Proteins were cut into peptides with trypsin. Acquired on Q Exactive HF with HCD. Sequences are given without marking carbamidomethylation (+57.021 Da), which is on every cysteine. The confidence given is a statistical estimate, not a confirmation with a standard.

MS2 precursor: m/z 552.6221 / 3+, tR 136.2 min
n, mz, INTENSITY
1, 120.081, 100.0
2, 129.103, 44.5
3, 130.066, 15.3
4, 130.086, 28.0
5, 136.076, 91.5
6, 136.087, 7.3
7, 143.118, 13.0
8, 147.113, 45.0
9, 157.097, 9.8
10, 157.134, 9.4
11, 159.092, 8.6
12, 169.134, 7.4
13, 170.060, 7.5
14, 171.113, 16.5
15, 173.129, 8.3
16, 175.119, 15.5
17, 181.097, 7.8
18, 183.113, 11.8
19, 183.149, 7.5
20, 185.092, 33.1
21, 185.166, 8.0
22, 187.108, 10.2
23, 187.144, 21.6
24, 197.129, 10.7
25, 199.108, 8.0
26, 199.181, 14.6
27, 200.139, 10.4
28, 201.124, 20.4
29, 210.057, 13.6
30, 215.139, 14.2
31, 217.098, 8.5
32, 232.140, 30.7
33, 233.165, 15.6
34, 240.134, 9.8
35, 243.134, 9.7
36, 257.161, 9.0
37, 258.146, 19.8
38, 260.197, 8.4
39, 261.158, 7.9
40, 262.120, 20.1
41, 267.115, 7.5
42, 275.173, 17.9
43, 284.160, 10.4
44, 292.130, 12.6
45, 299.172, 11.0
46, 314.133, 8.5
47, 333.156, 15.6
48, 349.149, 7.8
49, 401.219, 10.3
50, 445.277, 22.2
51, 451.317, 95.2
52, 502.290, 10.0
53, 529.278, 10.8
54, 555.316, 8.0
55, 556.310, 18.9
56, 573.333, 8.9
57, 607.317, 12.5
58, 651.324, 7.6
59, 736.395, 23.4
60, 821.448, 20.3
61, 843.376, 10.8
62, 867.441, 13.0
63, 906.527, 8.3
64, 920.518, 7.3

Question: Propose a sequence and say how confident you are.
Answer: FNALTLEMYQGIQK
How sure: 99%
Other candidates: none close

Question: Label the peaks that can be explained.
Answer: F immonium at 120.081 | y1-H2O at 129.103 | y1-NH3 at 130.086 | Y immonium at 136.076 | y1 at 147.113 | y2-H2O at 257.161 | y2-NH3 at 258.146 | b2 at 262.120 | y2 at 275.173 | int(NAL) at 299.172 | b3 at 333.156 | int(YQG) at 349.149 | y4 at 445.277 | b5-H2O at 529.278 | y5-NH3 at 556.310 | y5 at 573.333 | y6 at 736.395 | y7 at 867.441

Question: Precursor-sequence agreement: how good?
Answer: The error is +3.4 ppm relative to the theoretical m/z of 552.6202.